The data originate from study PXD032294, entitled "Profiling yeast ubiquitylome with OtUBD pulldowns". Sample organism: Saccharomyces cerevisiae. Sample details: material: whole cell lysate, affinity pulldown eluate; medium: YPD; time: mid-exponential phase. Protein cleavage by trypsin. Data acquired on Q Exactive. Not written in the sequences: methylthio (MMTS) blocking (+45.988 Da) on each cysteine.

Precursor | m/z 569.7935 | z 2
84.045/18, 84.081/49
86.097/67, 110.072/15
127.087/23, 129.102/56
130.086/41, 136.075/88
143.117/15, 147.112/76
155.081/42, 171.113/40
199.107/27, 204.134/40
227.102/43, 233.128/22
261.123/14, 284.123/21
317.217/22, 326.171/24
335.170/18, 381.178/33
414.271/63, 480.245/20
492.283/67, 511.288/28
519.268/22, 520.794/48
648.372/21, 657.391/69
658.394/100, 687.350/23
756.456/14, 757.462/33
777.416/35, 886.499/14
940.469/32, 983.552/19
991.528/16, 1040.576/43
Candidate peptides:
* TPYEAYPIGK (99%)
Modifications: none
Precursor error: +1.6 ppm
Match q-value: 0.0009
Source protein: Axial budding pattern protein 2 (AXL2, P38928)
Protein's organism: Saccharomyces cerevisiae
Specificity: one end was not made by the enzyme
Residues whose order the peaks leave open: A5-Y6
Ion assignments:
136.075 immonium Y
147.112 y1+
86.097 immonium L/I
414.271 y4+
129.102 y1-H2O+
84.081 immonium K-NH3
130.086 y1-NH3+
171.113 a2+
204.134 y2+
777.416 y7+
940.469 y8+
199.107 b2+
519.268 y9++
317.217 y3+
648.372 y6+
84.045 immonium E-H2O